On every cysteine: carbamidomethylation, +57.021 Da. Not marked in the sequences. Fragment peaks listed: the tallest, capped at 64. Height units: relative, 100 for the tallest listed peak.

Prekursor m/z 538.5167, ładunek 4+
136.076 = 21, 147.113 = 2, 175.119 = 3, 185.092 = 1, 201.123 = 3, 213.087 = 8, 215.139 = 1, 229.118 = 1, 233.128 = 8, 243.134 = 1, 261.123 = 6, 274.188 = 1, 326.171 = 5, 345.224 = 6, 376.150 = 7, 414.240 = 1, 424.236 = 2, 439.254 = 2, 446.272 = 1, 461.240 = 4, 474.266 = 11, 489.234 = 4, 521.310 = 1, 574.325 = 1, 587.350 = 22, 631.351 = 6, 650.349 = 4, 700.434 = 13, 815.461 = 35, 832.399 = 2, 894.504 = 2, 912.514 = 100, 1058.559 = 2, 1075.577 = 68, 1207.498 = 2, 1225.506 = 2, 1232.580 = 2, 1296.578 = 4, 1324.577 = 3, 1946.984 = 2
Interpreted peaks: {"175.12": "y1", "345.22": "y3", "414.24": "y9++", "446.27": "y4", "574.33": "y6", "631.35": "y7", "1207.50": "b12-H2O", "1225.51": "b12", "1296.58": "a13", "1324.58": "b13", "1946.98": "y20"}
Best candidate: GM(ox)EVIDTGAPISVPVGGATLGR, carrying a calcium ion in place of two protons (+37.947 Da) at an undetermined site (prob. 40%); alternatively anything else (prob. 60%)
Precursor neutral mass: 2150.038 Da

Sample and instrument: Origin (species): Nicotiana benthamiana. Sample conditions: material: leaf nuclear fractions and isolated Cajal bodies; extract: fluorescence-activated sorted nuclei and particles, crosslink reversed; method: label-free, Orbitrap Exploris 480, top20 HCD; pooled peak list. The digestion used trypsin. Fragments with a clear isotope pattern were recalculated as singly charged ions.